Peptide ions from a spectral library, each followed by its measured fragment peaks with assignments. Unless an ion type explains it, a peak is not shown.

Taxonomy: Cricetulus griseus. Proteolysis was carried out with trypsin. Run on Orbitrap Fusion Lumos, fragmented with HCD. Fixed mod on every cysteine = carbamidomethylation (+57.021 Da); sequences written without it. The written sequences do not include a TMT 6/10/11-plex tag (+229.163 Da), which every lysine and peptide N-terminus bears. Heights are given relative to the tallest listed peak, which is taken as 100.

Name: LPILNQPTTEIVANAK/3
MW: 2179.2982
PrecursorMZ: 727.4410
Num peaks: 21
211.1438 9 internal PI
230.1703 90 cleaved tag
231.0974 13 internal TE
315.2593 16 a1
343.2549 63 b1
376.2761 58 y1
429.1979 11 internal PTTE
447.3127 27 y2
542.2812 9 internal PTTEI
553.3918 70 b3
561.3559 49 y3
615.3666 11 y4-NH3
632.3936 74 y4
666.4757 66 b4
731.4627 40 y5
780.5181 37 b5
844.5461 17 y6
880.5821 17 a6
908.5775 100 b6
1272.7408 10 y10
1336.7672 11 b10
Probability correct: 99%

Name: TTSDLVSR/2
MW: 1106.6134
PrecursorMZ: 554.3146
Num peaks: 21
158.0923 10 y1-NH3
175.1187 39 y1
201.1230 6 internal DL-CO
229.1180 5 internal DL
230.1700 47 cleaved tag
245.1243 17 y2-NH3
262.1505 6 y2
303.2230 6 a1
331.2182 9 b1
344.1933 4 y3-NH3
457.2763 4 y4-NH3
474.3033 56 y4
519.2971 5 b3
545.3093 20 precursor-H2O^2
589.3321 5 y5
616.3102 4 b4-H2O
634.3246 100 b4
676.3612 6 y6
747.4087 56 b5
777.4095 14 y7
846.4770 18 b6
Probability correct: 99%

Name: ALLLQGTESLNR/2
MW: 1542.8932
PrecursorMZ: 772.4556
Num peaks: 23
175.1192 27 y1
230.1705 100 cleaved tag
272.1358 13 y2-NH3
273.2128 25 a1
301.2078 57 b1
386.2971 14 a2
414.2917 52 b2
489.2790 21 y4
499.3815 7 a3
527.3765 49 b3
640.4603 28 b4
768.5188 17 b5
776.3903 14 y7
825.5408 9 b6
887.4224 8 y8-NH3
904.4495 14 y8
926.5881 6 b7
1017.5331 26 y9
1055.6311 7 b8
1124.6528 5 b9-H2O
1130.6166 23 y10
1142.6630 7 b9
1243.7019 22 y11
Probability correct: 99%

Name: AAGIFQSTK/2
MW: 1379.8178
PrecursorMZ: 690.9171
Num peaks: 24
120.0809 4 immonium F
230.1706 100 cleaved tag
273.2129 25 a1
276.1348 5 internal FQ
301.2080 41 b1
344.2505 10 a2
372.2456 24 b2
376.2769 30 y1
429.2665 57 b3
477.3243 19 y2
514.3567 29 a4
542.3514 46 b4
564.3568 36 y3
674.4053 4 y4-H2O
675.3884 8 y4-NH3
681.9125 5 precursor-H2O^2
789.4838 8 a6
817.4787 30 b6
839.4840 43 y5
904.5104 13 b7
952.5685 6 y6
1005.5601 5 b8
1009.5899 21 y7
1080.6268 25 y8
Probability correct: 99%

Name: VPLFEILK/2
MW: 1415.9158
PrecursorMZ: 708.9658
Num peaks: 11
120.0809 23 immonium F
230.1702 100 cleaved tag
301.2435 48 a1
329.2393 36 b1
376.2766 28 y1
487.2552 11 internal PLFE
489.3592 23 y2
602.4437 19 y3
731.4866 19 y4
878.5551 12 y5
1088.6910 43 y7
Probability correct: 99%

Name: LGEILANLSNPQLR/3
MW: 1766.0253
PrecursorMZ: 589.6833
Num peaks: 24
175.1189 19 y1
186.0872 6 internal AN
226.1186 15 internal PQ
230.1702 15 cleaved tag
257.1609 5 y4^2
288.2031 9 y2
343.2542 6 b1
400.2757 5 b2
496.2876 14 y4-NH3
501.3235 9 a3
513.3146 49 y4
529.3183 85 b3
610.3311 6 y5-NH3
614.4078 23 a4
627.3576 22 y5
642.4026 100 b4
714.3892 69 y6
755.4866 58 b5
826.5248 27 b6
827.4722 13 y7
940.5674 22 b7
941.5157 18 y8
995.5254 5 y9-NH3
1012.5522 9 y9
Probability correct: 99%